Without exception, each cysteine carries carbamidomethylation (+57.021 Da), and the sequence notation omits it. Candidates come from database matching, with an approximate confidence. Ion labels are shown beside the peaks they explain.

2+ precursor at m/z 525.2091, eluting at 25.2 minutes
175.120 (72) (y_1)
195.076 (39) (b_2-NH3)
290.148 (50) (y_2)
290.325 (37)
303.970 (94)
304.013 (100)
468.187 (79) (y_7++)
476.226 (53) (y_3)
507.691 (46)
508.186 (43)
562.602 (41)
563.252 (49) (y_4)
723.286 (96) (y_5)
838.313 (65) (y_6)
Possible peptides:
1) NPDCSWDR, firm
Modifications: only the fixed ones; Formula: C42H60N14O16S; Monoisotopic mass: 1048.4032 Da; Error: +0.4 ppm; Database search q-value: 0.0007; Protein: Cytochrome c oxidase subunit NDUFA4 (ndufa4, Q6PBH5); Measured neutral mass: 1048.404 Da; Residues whose order the peaks leave open: none

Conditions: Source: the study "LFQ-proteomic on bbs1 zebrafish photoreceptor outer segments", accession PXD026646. The specimen is from Danio rerio. The sample: material: photoreceptor outer segments (retina); genotype: wild type sibling; time: adult, 5 months; extract: sucrose gradient enriched outer segments. Protein cleavage by trypsin. Peptides were fragmented with HCD and the spectra were recorded on Q Exactive HF.